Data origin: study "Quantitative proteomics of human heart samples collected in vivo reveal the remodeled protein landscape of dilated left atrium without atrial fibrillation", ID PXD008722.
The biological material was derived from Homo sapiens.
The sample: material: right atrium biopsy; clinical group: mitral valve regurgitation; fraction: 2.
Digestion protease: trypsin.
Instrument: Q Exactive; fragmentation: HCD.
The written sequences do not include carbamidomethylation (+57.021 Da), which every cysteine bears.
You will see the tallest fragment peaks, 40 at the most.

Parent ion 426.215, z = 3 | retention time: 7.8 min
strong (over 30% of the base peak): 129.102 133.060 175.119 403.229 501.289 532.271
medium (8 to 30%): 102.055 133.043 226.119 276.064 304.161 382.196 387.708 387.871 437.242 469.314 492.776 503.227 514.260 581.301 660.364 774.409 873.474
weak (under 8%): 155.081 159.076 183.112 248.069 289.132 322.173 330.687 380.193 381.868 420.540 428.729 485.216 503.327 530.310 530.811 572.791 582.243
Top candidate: DCKVNKEVER, probability 99%
PTMs: only the fixed ones | Molecular formula: C51H89N17O19S | Cleavages seen: 9 of 9 | Protein match: Glutamine amidotransferase-like class 1 domain-containing protein 3, mitochondrial (GATD3, P0DPI2) | Organism: Homo sapiens | Observed mass: 1275.623 Da
Identified fragments: 403.23 is y(3) | 532.27 is y(4) | 175.12 is y(1) | 501.29 is y(8)^2 | 304.16 is y(2) | 774.41 is y(6) | 514.26 is y(4)-H2O | 387.87 is y(9)^3 | 492.78 is y(8)-NH3^2 | 276.06 is b(2) | 660.36 is y(5) | 581.30 is y(9)^2 | 437.24 is y(7)^2 | 387.71 is y(6)^2 | 503.23 is b(4) | 873.47 is y(7) | 102.06 is immonium E | 133.04 is immonium C(cam) | 330.69 is y(5)^2 | 420.54 is prec-NH3^3 | 485.22 is b(4)-H2O | 428.73 is y(7)-NH3^2 | 289.13 is int(CK) | 248.07 is a(2) | 322.17 is y(5)-NH3^2 | 572.79 is y(9)-NH3^2